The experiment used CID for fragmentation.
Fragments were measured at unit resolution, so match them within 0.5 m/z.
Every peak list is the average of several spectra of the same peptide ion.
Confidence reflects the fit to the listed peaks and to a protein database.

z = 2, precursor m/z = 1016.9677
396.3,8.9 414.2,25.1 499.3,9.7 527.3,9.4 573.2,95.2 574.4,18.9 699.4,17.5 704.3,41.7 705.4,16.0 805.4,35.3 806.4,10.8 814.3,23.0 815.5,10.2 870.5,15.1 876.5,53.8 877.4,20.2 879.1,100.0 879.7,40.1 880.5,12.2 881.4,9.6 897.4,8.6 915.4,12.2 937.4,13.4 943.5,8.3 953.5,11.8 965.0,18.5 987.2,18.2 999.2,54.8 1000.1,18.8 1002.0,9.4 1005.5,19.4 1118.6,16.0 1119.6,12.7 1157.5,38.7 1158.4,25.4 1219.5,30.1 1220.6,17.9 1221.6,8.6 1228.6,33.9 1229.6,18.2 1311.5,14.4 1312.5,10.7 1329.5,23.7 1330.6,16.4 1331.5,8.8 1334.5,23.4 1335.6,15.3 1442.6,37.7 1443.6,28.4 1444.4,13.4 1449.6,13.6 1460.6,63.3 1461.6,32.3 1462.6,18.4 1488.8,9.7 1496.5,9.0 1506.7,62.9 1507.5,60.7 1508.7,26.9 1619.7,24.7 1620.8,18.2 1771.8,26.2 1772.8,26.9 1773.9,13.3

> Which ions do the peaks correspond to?
573.2	y5
704.3	y6 +M
805.4	y7 +T
876.5	y8 +A
1005.5	y9 +E
1118.6	y10 +L
1219.5	y11 +T
1334.5	y12 +D
1449.6	y13 +D
1506.7	y14 +G
1619.7	y15 +I
879.1	y16^2 +H
943.5	y17^2 +E
414.2	b3 +FEH
527.3	b4 +I
699.4	b6 +GD
814.3	b7 +D
915.4	b8 +T
1157.5	b10 +LE
1228.6	b11 +A
1329.5	b12 +T
1460.6	b13 +M
1771.8	b16 +PVD
396.3	b3-H2O
897.4	b8-H2O
1311.5	b12-H2O
1442.6	b13-H2O
499.3	a4
705.4	y6+i
806.4	y7+i
877.4	y8+i
1119.6	y10+i
1158.4	b10+i
1220.6	y11+i
1229.6	b11+i
1312.5	b12-H2O+i
1330.6	b12+i
1335.6	y12+i
1443.6	b13-H2O+i
1461.6	b13+i
1507.5	y14+i
1620.8	y15+i
1772.8	b16+i

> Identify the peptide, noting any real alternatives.
FEHIGDDTLEATMPVDSR
Conf.: high, 99%

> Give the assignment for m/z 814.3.
m/z 814.3 is due to b7, that is, the first 7 residues (FEHIGDD), charge 1+.

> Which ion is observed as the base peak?
m/z 879.1 is y16^2: the last 16 residues (HIGDDTLEATMPVDSR), charge 2+.